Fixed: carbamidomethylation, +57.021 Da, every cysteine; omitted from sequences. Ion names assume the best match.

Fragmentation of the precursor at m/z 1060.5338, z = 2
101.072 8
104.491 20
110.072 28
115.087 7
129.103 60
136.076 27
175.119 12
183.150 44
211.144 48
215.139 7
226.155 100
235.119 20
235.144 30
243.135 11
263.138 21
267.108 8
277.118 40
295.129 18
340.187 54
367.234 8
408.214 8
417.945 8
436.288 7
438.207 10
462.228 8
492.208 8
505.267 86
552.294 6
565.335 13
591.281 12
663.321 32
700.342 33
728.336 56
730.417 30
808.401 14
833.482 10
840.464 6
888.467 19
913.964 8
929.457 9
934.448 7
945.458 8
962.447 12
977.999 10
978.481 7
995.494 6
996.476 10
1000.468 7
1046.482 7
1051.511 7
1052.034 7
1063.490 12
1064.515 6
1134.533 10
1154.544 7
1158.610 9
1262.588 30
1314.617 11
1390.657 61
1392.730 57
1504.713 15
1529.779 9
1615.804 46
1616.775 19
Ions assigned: internal PK 226.155, y4 505.267, b13 1390.657, y12 1392.730, b7 728.336, internal PLE 340.187, internal PL 211.144, b15 1615.804, internal PL-CO 183.150, y2-H2O 277.118, a7 700.342, internal PHTAQQ 663.321, y6 730.417, a2 235.144, b12 1262.588, imm(H) 110.072, imm(Y) 136.076, b2 263.138, internal HP 235.119, y2 295.129, b15(2+) 808.401, internal PKPLE 565.335, b6 591.281, b9 962.447, b10 1063.490, internal LE 243.135, b11 1134.533, b18(2+) 977.999, internal HTAQ 438.207, y13 1529.779, y17(2+) 929.457, y10 1158.610, b5 462.228, y3 408.214, imm(Q) 101.072, internal EH 267.108, parent-H2O(2+) 1051.511, internal LE-CO 215.139, internal PKPL 436.288, parent-NH3(2+) 1052.034, a9 934.448, y7-H2O 840.464
Rank 1: VYAGAEHPHTAQQPKPLEF, 0.99
Modified residues: none
Explained intensity: 80%
Protein: Large ribosomal subunit protein uL13 (rplM, Q7WFC3)
Position in protein: 124-142

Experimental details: Sample source (organism): Bordetella bronchiseptica. The peptides come from proteins digested with trypsin. Instrument used: Q Exactive.